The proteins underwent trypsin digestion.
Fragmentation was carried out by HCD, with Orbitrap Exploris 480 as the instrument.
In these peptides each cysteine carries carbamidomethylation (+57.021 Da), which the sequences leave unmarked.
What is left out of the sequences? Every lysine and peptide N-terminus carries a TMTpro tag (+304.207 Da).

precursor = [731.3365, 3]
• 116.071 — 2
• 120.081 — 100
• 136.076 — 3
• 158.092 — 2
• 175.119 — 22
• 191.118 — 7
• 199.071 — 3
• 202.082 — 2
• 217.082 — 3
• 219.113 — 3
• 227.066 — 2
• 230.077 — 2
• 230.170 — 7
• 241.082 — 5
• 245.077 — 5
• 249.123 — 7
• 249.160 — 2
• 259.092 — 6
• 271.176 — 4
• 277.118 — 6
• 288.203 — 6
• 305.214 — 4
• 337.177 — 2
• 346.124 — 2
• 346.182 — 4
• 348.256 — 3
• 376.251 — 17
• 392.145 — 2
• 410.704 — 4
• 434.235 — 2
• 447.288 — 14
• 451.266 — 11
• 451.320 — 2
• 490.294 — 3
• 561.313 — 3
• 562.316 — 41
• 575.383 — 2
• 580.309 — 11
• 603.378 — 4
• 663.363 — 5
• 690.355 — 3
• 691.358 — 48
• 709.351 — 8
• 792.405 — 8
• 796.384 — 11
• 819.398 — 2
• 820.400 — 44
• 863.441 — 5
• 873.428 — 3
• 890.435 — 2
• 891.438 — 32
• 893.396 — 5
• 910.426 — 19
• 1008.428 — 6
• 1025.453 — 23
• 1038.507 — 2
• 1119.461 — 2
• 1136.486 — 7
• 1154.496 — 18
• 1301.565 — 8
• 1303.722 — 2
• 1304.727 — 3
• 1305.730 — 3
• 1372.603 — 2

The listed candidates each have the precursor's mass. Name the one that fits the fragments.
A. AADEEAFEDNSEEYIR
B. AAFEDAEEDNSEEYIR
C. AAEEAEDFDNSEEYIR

A (AADEEAFEDNSEEYIR). Totals of matched b and y ions: 18 for A, 12 for B and 10 for C.

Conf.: firm, 99%
Marked peaks: immonium F = 120.081 | immonium Y = 136.076 | y1-NH3 = 158.092 | y1 = 175.119 | int AF-CO = 191.118 | int SE-H2O = 199.071 | int NS = 202.082 | int SE = 217.082 | int AF = 219.113 | int DE-H2O = 227.066 | int DN = 230.077 | int EE-H2O = 241.082 | int DE = 245.077 | int FE-CO = 249.123 | int EE = 259.092 | y2-NH3 = 271.176 | int FE = 277.118 | y2 = 288.203 | intact tag = 305.214 | int SEE = 346.124 | a1 = 348.256 | b1 = 376.251 | int FED = 392.145 | y3-NH3 = 434.235 | b2 = 447.288 | y3 = 451.266 | b3 = 562.316 | y4 = 580.309 | a4 = 663.363 | b4 = 691.358 | y5 = 709.351 | a5 = 792.405 | y6 = 796.384 | b5 = 820.400 | a6 = 863.441 | b6-H2O = 873.428 | b6 = 891.438 | y7-NH3 = 893.396 | y7 = 910.426 | y8-NH3 = 1008.428 | y8 = 1025.453 | b7 = 1038.507 | y9-H2O = 1136.486 | y9 = 1154.496 | y10 = 1301.565 | y11 = 1372.603